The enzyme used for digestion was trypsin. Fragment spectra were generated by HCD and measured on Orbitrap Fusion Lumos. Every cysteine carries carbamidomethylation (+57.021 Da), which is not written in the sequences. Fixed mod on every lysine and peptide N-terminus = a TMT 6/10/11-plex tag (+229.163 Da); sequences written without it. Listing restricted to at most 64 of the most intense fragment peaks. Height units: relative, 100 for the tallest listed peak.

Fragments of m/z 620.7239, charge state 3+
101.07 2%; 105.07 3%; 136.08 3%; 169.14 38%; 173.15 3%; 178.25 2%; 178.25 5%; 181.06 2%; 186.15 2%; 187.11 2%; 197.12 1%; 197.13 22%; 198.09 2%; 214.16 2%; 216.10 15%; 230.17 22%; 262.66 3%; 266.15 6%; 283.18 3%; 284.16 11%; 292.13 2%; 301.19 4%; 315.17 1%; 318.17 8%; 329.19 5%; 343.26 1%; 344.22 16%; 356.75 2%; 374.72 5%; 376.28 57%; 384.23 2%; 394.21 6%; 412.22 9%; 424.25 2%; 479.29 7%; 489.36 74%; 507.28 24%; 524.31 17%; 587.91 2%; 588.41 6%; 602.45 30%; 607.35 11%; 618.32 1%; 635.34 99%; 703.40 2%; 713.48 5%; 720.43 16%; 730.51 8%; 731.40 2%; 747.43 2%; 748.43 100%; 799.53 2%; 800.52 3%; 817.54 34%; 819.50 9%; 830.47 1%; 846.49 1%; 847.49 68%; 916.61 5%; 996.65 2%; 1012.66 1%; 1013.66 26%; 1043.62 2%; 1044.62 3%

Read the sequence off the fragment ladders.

Precursor m/z 620.7239, charge 3+, neutral mass 1859.150 Da.

Here is the y series, read from the C-terminus and starting from water plus a proton (19.018):
y1 376.28: +357.26 = K(+229.16)
y2 489.36: +113.08 = L/I
y3 602.45: +113.09 = L/I
y4 730.51: +128.06 = Q
y5 817.54: +87.03 = S
y6 916.61: +99.07 = V
y7 1013.66: +97.05 = P
Last y -> MH+ (whole peptide): 846.50 = an open gap

Start at 1.007 (a proton) and follow the b series from the N-terminus:
b1 344.22: +343.21 = N with the terminal +229.16
b2 507.28: +163.06 = Y
b3 635.34: +128.06 = Q
b4 748.43: +113.09 = L/I
b5 847.49: +99.06 = V
b7 1043.62: +196.13 = a gap that fits P + V (order open)

We match the spectrum to NYQLVPVSQLLK, calculated mass 1859.129 Da. Note that the steps do not separate L from I.

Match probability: 99%
Peak labels: 376.28 (y1 +K) | 489.36 (y2 +L) | 602.45 (y3 +L) | 730.51 (y4 +Q) | 817.54 (y5 +S) | 916.61 (y6 +V) | 1013.66 (y7 +P) | 344.22 (b1 +N) | 507.28 (b2 +Y) | 635.34 (b3 +Q) | 748.43 (b4 +L) | 847.49 (b5 +V) | 1043.62 (b7 +PV) | 713.48 (y4-NH3) | 799.53 (y5-H2O) | 800.52 (y5-NH3) | 618.32 (b3-NH3) | 731.40 (b4-NH3) | 830.47 (b5-NH3) | 479.29 (a2) | 607.35 (a3) | 720.43 (a4) | 819.50 (a5) | 169.14 (int(VP-CO)) | 187.11 (int(VS)) | 197.13 (int(VP)) | 198.09 (int(SQ-H2O)) | 216.10 (int(SQ)) | 266.15 (int(PVS-H2O)) | 284.16 (int(PVS)) | 292.13 (int(YQ)) | 315.17 (int(VSQ)) | 329.19 (int(SQL)) | 412.22 (int(PVSQ)) | 101.07 (imm. Q) | 136.08 (imm. Y) | 230.17 (whole tag) | 1044.62 (b7 13C)